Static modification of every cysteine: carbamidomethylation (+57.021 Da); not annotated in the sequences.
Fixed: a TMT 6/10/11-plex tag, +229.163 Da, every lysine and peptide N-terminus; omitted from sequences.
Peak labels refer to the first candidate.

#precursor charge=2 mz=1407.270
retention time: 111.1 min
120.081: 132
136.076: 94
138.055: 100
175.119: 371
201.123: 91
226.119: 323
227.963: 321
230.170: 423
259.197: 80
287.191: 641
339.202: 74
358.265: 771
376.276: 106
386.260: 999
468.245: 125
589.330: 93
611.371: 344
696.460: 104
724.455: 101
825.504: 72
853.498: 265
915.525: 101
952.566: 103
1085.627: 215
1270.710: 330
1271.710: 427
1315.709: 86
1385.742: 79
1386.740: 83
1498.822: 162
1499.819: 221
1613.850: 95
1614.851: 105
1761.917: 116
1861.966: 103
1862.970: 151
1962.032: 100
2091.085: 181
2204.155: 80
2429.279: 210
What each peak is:
ion	m/z
F immonium	120.08
y1	175.12
internal VT	201.12
internal PQ	226.12
cleaved tag	230.17
a1	259.20
b1	287.19
internal PQI	339.20
a2	358.27
b2	386.26
internal PQIE	468.25
y5	589.33
b4	611.37
a5	696.46
b5	724.46
a6	825.50
b6	853.50
y8	915.53
b7	952.57
y10	1085.63
y12	1270.71
y12 M+1	1271.71
b10	1315.71
y13	1385.74
y13 M+1	1386.74
y14	1498.82
y14 M+1	1499.82
y15	1613.85
b13	1614.85
y17	1861.97
y17 M+1	1862.97
Possible sequences:
  GVPQIEVTFDIDANGILNVTALER: very strong
Modified residues: only the fixed ones | Elemental formula: C122[13C]4H206N31[15N]O40 | Calculated monoisotopic mass: 2812.5174 Da | Share of listed intensity explained: 85% | Backbone bonds with an ion: 15 of 23 | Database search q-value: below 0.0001 | Protein match: Heat shock 70 kDa protein cognate 4 (Hsc70-4, P11147) | Taxon: Drosophila melanogaster | Observed mass: 2812.525 Da

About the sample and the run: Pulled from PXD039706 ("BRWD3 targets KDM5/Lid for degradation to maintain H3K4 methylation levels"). In terms of species, the sample is from Drosophila melanogaster. Recorded for this sample: material: embryos; time: 18-24 h after egg laying; extract: anti-HA immunoprecipitation; mixed conditions: BRWD3-HA IP and Oregon-R control IP, 3 replicates each. Digested with trypsin. Measured on Orbitrap Fusion (HCD).